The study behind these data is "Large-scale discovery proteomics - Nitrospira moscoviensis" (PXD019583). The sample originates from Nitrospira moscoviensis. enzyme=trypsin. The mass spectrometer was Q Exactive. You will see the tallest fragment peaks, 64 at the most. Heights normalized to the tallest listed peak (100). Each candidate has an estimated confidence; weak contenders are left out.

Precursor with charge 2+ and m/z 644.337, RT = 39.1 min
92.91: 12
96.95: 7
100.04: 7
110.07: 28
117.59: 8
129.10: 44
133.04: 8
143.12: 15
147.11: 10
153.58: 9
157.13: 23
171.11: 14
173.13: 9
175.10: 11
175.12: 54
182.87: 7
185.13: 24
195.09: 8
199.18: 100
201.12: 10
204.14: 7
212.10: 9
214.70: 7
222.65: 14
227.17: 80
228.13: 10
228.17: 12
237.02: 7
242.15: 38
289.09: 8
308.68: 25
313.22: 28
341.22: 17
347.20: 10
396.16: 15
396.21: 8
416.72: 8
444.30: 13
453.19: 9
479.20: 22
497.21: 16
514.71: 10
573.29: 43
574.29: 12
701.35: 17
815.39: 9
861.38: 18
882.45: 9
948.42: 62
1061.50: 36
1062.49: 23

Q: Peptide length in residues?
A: Residue count: 11.

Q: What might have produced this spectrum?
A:
1) LLISC[Carbamidomethyl]QPETAR	99%

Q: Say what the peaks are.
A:
C(cam) immonium: 133.04
internal-IS-CO: 173.13
y1: 175.12
a2: 199.18
internal-IS: 201.12
b2: 227.17
internal-C[Carbamidomethyl]Q: 289.09
y3: 347.20
y5: 573.29
y6: 701.35
y7: 861.38
y8: 948.42
y9: 1061.50